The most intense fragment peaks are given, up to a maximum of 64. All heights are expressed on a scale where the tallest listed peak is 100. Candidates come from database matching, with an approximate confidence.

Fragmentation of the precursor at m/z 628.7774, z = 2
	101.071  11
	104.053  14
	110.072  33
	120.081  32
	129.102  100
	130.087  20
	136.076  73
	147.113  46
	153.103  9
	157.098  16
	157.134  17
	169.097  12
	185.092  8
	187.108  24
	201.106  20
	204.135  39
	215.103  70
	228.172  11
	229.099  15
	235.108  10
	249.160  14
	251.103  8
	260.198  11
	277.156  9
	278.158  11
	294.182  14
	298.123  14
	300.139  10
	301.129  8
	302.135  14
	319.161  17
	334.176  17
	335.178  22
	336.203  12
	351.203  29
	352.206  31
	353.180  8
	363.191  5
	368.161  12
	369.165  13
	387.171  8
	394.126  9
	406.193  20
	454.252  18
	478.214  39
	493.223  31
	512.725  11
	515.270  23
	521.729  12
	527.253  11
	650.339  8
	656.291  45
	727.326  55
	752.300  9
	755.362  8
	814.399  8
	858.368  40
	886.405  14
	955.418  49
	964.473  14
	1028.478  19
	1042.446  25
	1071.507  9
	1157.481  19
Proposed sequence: VDSPMAYSSN[+0.9840]GK
Estimated confidence: confident
Modified residues: deamidation on N10
Chemical formula: C52H81N13O21S
Calculated mass: 1255.5391 Da
Species: Homo sapiens
Measured neutral mass: 1255.540 Da
Explained peaks:
- 147.113: y1 +K
- 204.135: y2 +G
- 319.161: y3 +N[+0.9840]
- 406.193: y4 +S
- 493.223: y5 +S
- 656.291: y6 +Y
- 727.326: y7 +A
- 858.368: y8 +M
- 955.418: y9 +P
- 478.214: y9²⁺
- 1042.446: y10 +S
- 521.729: y10²⁺
- 1157.481: y11 +D
- 215.103: b2 +VD
- 302.135: b3 +S
- 129.102: y1-H2O
- 130.087: y1-NH3
- 512.725: y10-H2O²⁺
- 187.108: a2
- 157.098: internal SP-CO
- 185.092: internal SP
- 201.106: internal PM-CO
- 229.099: internal PM
- 235.108: internal AY
- 251.103: internal YS
- 300.139: internal PMA
- 387.171: internal SPMA
- 104.053: imm M
- 136.076: imm Y

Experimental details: Species sampled: Homo sapiens. Experimental condition: strain: MCF7; material: cell line. The digest was prepared with trypsin. Fragmented by HCD.